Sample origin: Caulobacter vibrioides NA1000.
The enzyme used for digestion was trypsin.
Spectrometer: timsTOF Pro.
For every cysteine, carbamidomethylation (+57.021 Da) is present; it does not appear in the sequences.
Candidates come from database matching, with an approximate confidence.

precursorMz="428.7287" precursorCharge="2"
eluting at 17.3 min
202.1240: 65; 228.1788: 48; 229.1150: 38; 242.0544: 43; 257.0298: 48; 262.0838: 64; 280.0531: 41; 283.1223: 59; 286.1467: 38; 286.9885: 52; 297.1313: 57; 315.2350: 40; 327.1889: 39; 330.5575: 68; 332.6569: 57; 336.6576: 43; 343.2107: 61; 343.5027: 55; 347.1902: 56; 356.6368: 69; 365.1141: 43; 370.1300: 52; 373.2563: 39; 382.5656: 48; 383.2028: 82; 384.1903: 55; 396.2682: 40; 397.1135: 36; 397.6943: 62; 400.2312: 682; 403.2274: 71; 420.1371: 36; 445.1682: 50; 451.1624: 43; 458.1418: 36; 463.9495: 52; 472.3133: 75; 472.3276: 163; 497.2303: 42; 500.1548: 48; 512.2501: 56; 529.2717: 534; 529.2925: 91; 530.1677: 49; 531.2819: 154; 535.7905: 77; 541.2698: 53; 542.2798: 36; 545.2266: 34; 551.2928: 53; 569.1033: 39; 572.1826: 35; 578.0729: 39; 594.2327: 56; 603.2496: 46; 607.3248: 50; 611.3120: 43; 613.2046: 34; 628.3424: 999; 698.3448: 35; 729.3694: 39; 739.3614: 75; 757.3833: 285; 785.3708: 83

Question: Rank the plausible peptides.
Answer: VEVEGPAR
Confidence: 0.99
Competing matches: none in contention

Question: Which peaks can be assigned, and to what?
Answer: 229.1150 b2+ | 343.2107 y3+ | 383.2028 y4-NH3+ | 400.2312 y4+ | 512.2501 y5-NH3+ | 529.2717 y5+ | 611.3120 b6+ | 628.3424 y6+ | 739.3614 y7-H2O+ | 757.3833 y7+

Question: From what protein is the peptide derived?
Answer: Homogentisate 1,2-dioxygenase (hmgA, B8H072), residues 183 to 190.

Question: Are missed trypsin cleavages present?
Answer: No missed sites.

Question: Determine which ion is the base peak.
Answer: Ion: y6+. m/z: 628.3424. Corresponds to the last 6 residues (VEGPAR), charge 1+.